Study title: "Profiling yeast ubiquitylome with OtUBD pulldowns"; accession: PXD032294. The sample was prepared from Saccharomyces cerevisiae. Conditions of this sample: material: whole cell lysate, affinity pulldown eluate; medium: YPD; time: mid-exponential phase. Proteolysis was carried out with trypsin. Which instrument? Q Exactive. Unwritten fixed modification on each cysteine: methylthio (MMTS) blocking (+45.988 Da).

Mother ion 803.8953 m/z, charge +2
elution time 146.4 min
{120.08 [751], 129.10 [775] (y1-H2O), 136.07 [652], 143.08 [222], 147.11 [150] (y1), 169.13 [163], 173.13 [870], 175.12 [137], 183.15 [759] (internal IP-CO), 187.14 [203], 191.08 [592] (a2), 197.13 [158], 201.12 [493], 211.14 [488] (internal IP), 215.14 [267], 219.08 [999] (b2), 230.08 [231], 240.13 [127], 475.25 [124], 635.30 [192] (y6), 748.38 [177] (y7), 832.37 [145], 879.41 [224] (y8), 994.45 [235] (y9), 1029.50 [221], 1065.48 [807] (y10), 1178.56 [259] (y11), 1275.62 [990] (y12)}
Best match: SMIPLADMLNADTSK, 0.99
Formula: C67H115N17O24S2
Monoisotopic mass: 1605.7742 Da
Precursor mass error: +1.1 ppm
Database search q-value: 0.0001
Source protein: Ribosomal lysine N-methyltransferase 4 (RKM4, Q12504)
Protein positions: 220-234